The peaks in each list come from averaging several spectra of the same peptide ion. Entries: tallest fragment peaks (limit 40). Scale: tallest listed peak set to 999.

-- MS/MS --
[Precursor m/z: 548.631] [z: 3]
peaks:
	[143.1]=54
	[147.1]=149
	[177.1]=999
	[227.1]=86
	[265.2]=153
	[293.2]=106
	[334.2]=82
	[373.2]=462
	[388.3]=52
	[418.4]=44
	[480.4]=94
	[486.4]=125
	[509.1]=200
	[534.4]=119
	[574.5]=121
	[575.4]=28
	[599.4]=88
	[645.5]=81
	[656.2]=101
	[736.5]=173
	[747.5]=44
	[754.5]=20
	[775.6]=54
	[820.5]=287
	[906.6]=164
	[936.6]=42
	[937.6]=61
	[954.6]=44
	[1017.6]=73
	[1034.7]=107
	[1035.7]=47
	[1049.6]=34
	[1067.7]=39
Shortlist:
#1 GFEYLQAVHLLPEK, probability 99%
Modified residues: none | Molecular formula: C78H118N18O21 | Calculated mass: 1642.8719 Da | Share of listed intensity explained: 63% | Order not fixed by the main ion series: G1-E3, P12-E13
Annotated peaks: y1 at 147.1, a2 at 177.1, b3 at 334.2, y3 at 373.2, y7++ at 418.4, y4 at 486.4, y10++ at 574.5, y5 at 599.4, y11++ at 656.2, y6 at 736.5, y8 at 906.6, y9-NH3 at 1017.6, y9 at 1034.7, y9 isotope at 1035.7

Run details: Sample source (organism): Zea mays. These are HCD spectra. Expect fragment mass errors of up to 0.5 m/z.